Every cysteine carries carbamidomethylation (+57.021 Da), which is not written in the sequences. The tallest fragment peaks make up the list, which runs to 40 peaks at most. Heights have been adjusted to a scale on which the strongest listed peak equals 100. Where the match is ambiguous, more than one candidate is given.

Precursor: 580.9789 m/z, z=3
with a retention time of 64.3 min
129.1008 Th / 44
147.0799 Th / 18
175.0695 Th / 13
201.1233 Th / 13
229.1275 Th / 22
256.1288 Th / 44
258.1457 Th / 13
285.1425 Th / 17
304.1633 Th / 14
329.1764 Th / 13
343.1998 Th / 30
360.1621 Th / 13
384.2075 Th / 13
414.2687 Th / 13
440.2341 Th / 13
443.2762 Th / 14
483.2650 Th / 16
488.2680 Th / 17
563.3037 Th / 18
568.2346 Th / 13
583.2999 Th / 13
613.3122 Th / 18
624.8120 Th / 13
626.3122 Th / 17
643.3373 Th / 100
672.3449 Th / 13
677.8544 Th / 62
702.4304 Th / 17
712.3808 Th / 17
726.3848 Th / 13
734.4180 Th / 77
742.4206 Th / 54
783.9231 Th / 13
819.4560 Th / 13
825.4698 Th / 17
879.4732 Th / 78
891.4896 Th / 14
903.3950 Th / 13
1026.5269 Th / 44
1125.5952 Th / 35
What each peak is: 304.16 = y2 +ER | 643.34 = y5 +PLE | 879.47 = y7 +HV | 440.23 = y7 2+ | 1026.53 = y8 +F | 1125.60 = y9 +V | 563.30 = y9 2+ | 677.85 = y11 2+ +TQ | 783.92 = y13 2+ +VI | 175.07 = b2 +SS | 488.27 = b5 +VIT | 626.31 = y5-NH3 | 256.13 = b3-H2O | 483.27 = internal VFHV
Best match: SSVITQVFHVPLEER [confident, 99%]
Error: -3.3 ppm | Bond coverage: 8 of 14 | Neutral mass: 1739.915 Da

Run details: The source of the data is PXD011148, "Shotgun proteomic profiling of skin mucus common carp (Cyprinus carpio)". The biological material was derived from Cyprinus carpio. The study examines how common carp skin mucus proteins change after exposure to the ciliate parasite Ichthyophthirius multifiliis. Fish were exposed by cohabitation with naturally infected gourami, and their skin mucus was sampled at 1 and 9 days post-exposure, alongside non-exposed controls (3 fish per group). Sample details: material: skin mucus; treatment: Ichthyophthirius multifiliis exposure by cohabitation; time: 9 days post-exposure; group: exposed 9 days. Protease used: trypsin. The measurements were made on TripleTOF 5600.